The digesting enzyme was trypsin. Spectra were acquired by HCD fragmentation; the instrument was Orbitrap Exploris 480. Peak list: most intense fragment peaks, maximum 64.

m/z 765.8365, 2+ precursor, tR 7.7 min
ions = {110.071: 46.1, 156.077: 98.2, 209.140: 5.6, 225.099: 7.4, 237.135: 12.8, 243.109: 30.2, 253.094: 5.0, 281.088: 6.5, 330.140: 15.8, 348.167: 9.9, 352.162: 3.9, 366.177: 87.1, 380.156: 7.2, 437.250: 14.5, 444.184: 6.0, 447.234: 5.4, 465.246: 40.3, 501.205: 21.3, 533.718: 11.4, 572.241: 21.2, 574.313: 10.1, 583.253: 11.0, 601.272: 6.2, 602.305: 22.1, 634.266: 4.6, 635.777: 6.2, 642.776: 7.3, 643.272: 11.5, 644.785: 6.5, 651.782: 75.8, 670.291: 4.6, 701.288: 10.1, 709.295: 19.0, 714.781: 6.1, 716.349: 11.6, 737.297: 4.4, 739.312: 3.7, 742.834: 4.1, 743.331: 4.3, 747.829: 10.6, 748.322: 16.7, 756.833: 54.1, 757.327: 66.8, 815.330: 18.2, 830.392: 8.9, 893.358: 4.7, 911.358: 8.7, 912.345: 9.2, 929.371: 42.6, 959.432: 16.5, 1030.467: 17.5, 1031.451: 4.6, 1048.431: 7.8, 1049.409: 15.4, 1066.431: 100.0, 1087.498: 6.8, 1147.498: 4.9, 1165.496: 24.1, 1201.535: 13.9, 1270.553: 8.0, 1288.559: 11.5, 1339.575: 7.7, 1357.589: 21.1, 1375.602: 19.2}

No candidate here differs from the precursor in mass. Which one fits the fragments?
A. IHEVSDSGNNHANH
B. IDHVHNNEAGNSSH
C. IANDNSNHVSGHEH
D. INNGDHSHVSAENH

B fits best. Matched b and y ion counts: 3 for A, 28 for B, 3 for C and 3 for D.

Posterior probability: 99%
Peak assignments: 156.077 [y1], 243.109 [y2], 330.140 [y3], 444.184 [y4], 501.205 [y5], 572.241 [y6], 701.288 [y7], 815.330 [y8], 929.371 [y9], 1066.431 [y10], 533.718 [y10^2+], 1165.496 [y11], 583.253 [y11^2+], 651.782 [y12^2+], 709.295 [y13^2+], 366.177 [b3], 465.246 [b4], 602.305 [b5], 716.349 [b6], 830.392 [b7], 959.432 [b8], 1030.467 [b9], 1087.498 [b10], 1201.535 [b11], 601.272 [b11^2+], 1288.559 [b12], 644.785 [b12^2+], 1375.602 [b13], 225.099 [y2-18], 911.358 [y9-18], 912.345 [y9-17], 1049.409 [y10-17], 1147.498 [y11-18], 642.776 [y12-18^2+], 643.272 [y12-17^2+], 348.167 [b3-18], 447.234 [b4-18], 1270.553 [b12-18], 635.777 [b12-18^2+], 1357.589 [b13-18], 437.250 [a4], 574.313 [a5], 756.833 [precursor-18^2+], 757.327 [precursor-17^2+], 209.140 [internal-HV-28], 237.135 [internal-HV], 253.094 [internal-DH], 352.162 [internal-DHV], 110.071 [imm(H)]